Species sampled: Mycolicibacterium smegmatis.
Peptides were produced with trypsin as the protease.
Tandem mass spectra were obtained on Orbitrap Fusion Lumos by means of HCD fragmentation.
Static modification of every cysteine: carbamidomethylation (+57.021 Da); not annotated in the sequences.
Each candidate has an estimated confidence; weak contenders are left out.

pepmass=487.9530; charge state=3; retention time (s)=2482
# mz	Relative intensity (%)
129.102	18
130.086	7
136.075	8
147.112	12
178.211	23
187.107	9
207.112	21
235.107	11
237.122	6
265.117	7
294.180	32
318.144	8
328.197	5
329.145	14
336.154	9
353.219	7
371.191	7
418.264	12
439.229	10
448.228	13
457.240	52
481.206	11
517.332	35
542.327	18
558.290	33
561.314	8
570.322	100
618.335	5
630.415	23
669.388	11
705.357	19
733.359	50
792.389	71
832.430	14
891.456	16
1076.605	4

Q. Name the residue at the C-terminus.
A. Lysine, written K.

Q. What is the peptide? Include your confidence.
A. RYAGIGDVIVATVK
Assignment confidence: very high, 99%

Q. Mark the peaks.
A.
147.112: y1
418.264: y4
517.332: y5
630.415: y6
448.228: b4
561.314: b5
618.335: b6
733.359: b7
832.430: b8
129.102: y1-H2O
130.086: y1-NH3
136.075: immonium Y
Apparently also in the isolation window: KAGAEIVSFTYFK [z=3] - y2 294.180, b4 328.197, b5 457.240, y4 558.290, b6 570.322, b7 669.388, y5 705.357, y6 792.389, y7 891.456